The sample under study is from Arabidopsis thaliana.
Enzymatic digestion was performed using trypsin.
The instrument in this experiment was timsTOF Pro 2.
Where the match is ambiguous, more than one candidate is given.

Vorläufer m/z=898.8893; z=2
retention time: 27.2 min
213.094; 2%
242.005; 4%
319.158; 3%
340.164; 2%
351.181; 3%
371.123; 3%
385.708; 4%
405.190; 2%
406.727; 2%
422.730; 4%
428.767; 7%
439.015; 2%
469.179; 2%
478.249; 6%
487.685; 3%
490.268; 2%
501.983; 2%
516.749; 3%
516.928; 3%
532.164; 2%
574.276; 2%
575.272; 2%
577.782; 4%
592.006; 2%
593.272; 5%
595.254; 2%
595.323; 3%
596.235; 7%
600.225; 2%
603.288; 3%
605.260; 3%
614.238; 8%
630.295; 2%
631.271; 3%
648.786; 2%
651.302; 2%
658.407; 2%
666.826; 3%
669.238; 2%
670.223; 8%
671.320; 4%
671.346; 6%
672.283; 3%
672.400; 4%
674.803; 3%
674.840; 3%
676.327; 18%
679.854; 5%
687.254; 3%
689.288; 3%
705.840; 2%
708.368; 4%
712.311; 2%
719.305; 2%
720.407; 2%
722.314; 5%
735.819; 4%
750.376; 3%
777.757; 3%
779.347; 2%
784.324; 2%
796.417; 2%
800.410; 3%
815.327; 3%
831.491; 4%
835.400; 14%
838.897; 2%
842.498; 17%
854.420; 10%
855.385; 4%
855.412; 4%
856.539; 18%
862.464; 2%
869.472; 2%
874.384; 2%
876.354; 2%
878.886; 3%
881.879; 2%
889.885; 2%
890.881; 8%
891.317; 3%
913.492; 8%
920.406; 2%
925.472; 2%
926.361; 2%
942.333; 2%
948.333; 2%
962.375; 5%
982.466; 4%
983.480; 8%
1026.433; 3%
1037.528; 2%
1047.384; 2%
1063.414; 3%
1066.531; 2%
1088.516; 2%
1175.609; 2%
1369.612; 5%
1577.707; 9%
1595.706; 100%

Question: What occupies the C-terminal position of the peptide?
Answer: It is lysine (K).

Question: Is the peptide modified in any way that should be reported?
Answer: Modifications to report: none.

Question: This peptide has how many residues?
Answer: It contains 16 residues.

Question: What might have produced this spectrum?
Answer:
1) SNPEGDSQFLEDETTK: 0.99

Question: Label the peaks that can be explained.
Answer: {"478.25": "y4", "593.27": "y5", "722.31": "y6", "835.40": "y7", "982.47": "y8", "1369.61": "y12", "1595.71": "y14", "855.39": "y15++", "600.23": "b6", "687.25": "b7", "815.33": "b8", "962.38": "b9", "575.27": "y5-H2O", "1577.71": "y14-H2O", "669.24": "b7-H2O", "670.22": "b7-NH3", "889.89": "prec-H2O++", "614.24": "int. PEGDSQ"}